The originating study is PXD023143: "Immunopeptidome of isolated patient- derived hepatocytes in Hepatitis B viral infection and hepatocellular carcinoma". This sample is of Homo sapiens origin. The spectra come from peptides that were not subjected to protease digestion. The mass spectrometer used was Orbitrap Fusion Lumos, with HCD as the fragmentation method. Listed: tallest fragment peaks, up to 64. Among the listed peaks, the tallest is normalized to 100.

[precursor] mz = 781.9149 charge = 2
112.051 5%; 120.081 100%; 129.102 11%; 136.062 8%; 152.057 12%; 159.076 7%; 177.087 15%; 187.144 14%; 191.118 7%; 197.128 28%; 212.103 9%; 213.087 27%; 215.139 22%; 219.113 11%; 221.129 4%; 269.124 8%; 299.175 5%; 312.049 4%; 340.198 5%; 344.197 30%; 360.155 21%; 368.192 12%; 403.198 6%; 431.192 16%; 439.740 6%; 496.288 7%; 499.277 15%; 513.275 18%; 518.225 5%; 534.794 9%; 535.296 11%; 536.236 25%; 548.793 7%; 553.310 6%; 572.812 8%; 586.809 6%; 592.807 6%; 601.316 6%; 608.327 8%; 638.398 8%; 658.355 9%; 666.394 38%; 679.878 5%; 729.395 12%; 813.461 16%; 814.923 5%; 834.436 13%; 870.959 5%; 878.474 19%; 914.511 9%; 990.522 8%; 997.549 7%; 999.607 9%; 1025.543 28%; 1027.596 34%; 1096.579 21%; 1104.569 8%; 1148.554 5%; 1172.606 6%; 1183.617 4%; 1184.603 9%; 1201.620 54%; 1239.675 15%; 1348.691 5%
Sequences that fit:
1. LTFPNGVKGLPDFAS (confidence 0.99)
PTMs: none
Molecular formula: C73H111N17O21
Calculated monoisotopic mass: 1561.8140 Da
Share of listed intensity explained: 63%
Cleavages seen: 9 of 14
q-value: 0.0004
Taxon: Homo sapiens
Neutral mass: 1561.815 Da
Residues whose order the peaks leave open: L1-T2, G6-V7, K8-G9, P11-D12, A14-S15
Identified fragments:
112.051 5% <unknown>; 120.081 100% <imm. F>; 129.102 11% <unknown>; 136.062 8% <unknown>; 152.057 12% <unknown>; 159.076 7% <y2-H2O>; 177.087 15% <y2>; 187.144 14% <a2>; 191.118 7% <FA-CO internal>; 197.128 28% <b2-H2O>; 212.103 9% <PN internal>; 213.087 27% <PD internal>; 215.139 22% <b2>; 219.113 11% <FA internal>; 221.129 4% <unknown>; 269.124 8% <PNG internal>; 299.175 5% <unknown>; 312.049 4% <unknown>; 340.198 5% <unknown>; 344.197 30% <b3-H2O>; 360.155 21% <PDF internal>; 368.192 12% <PNGV internal>; 403.198 6% <unknown>; 431.192 16% <PDFA internal>; 439.740 6% <unknown>; 496.288 7% <PNGVK internal>; 499.277 15% <unknown>; 513.275 18% <unknown>; 518.225 5% <y5-H2O>; 534.794 9% <unknown>; 535.296 11% <unknown>; 536.236 25% <y5>; 548.793 7% <unknown>; 553.310 6% <PNGVKG internal>; 572.812 8% <unknown>; 586.809 6% <unknown>; 592.807 6% <y12-NH3++>; 601.316 6% <y12++>; 608.327 8% <unknown>; 638.398 8% <unknown>; 658.355 9% <unknown>; 666.394 38% <unknown>; 679.878 5% <unknown>; 729.395 12% <b7>; 813.461 16% <unknown>; 814.923 5% <unknown>; 834.436 13% <y8>; 870.959 5% <unknown>; 878.474 19% <unknown>; 914.511 9% <b9>; 990.522 8% <y10>; 997.549 7% <unknown>; 999.607 9% <unknown>; 1025.543 28% <unknown>; 1027.596 34% <b10>; 1096.579 21% <unknown>; 1104.569 8% <y11>; 1148.554 5% <unknown>; 1172.606 6% <unknown>; 1183.617 4% <y12-H2O>; 1184.603 9% <y12-NH3>; 1201.620 54% <y12>; 1239.675 15% <b12>; 1348.691 5% <y13>